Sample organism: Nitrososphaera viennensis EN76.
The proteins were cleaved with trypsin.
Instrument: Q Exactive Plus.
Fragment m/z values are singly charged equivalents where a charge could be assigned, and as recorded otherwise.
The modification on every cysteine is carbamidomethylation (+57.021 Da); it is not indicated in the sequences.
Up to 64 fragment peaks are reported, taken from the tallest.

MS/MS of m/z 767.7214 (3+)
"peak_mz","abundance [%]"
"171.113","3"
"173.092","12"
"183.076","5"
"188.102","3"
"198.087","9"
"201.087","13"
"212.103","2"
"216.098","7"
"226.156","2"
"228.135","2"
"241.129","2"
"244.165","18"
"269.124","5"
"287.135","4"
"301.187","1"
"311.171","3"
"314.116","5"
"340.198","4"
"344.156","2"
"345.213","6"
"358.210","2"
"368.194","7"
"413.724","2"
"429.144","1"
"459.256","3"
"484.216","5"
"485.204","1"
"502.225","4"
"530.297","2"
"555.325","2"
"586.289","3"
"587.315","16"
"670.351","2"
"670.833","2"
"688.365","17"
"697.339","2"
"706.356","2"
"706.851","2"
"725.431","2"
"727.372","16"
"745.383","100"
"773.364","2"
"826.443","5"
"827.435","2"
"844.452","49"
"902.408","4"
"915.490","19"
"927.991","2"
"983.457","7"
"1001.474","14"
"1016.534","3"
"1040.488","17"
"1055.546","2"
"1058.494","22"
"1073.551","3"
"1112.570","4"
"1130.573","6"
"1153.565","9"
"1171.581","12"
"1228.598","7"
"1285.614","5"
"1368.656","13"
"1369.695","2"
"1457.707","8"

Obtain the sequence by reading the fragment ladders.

The neutral mass of the precursor (m/z 767.7214, 3+) is 2300.142 Da.

The y-ion series, read from the C-terminus, with a start of 19.018 (water plus a proton):
y2 244.165: +225.147 = a gap that fits K + P (order open)
y3 345.213: +101.048 = T
y4 459.256: +114.043 = N
y5 530.297: +71.041 = A
y6 587.315: +57.018 = G
y7 688.365: +101.050 = T
y8 745.383: +57.018 = G
y9 844.452: +99.069 = V
y10 915.490: +71.038 = A
y11 1016.534: +101.044 = T
y12 1073.551: +57.017 = G
y13 1130.573: +57.022 = G
From the last y ion to the whole peptide (MH+): 1170.58 = a gap, not read here

Stepping through the b ions from the N-terminus, beginning from a proton (1.007):
b2 201.087: +200.080 = a gap that fits A + E (order open)
b 773.364: +572.277 = a gap, not read here
b 902.408: +129.044 = E
b 1001.474: +99.066 = V
b 1058.494: +57.020 = G
b 1171.581: +113.087 = L/I
b 1228.598: +57.017 = G
b 1285.614: +57.016 = G
b 1457.707: +172.093 = a gap that fits A + T (order open)

Together the steps give <gap 200.080><gap 572.277>EVGLGGTAVGTGANT<gap 225.147>, with each open stretch written as its mass. Each L may be isoleucine.

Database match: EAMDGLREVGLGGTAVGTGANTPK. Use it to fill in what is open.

200.080 Da is EA, whose residues add up to 200.080.
572.277 Da is MDGLR, whose residues add up to 572.274.
225.147 Da is PK, whose residues add up to 225.148.
Total: 2300.143 Da calculated, 2300.142 Da from the precursor.

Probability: 99%
Assignments: y(2) (244.165) | y(3) (345.213) | y(4) (459.256) | y(5) (530.297) | y(6) (587.315) | y(7) (688.365) | y(8) (745.383) | y(9) (844.452) | y(10) (915.490) | y(11) (1016.534) | y(12) (1073.551) | y(13) (1130.573) | b(2) (201.087) | b(7) (773.364) | b(8) (902.408) | b(9) (1001.474) | b(10) (1058.494) | b(11) (1171.581) | b(11)++ (586.289) | b(12) (1228.598) | b(13) (1285.614) | b(15) (1457.707) | y(2)-H2O (226.156) | y(7)-H2O (670.351) | y(8)-H2O (727.372) | y(9)-H2O (826.443) | y(9)-NH3 (827.435) | y(9)-H2O++ (413.724) | y(12)-H2O (1055.546) | y(13)-H2O (1112.570) | b(2)-H2O (183.076) | b(3)-H2O (314.116) | b(4)-H2O (429.144) | b(9)-H2O (983.457) | b(10)-H2O (1040.488) | b(11)-H2O (1153.565) | b(14)-H2O (1368.656) | a(2) (173.092) | int GL (171.113) | int NT-CO (188.102) | int NT-H2O (198.087) | int NT (216.098) | int GLG (228.135) | int ANT-H2O (269.124) | int ANT (287.135) | int TGAN (344.156)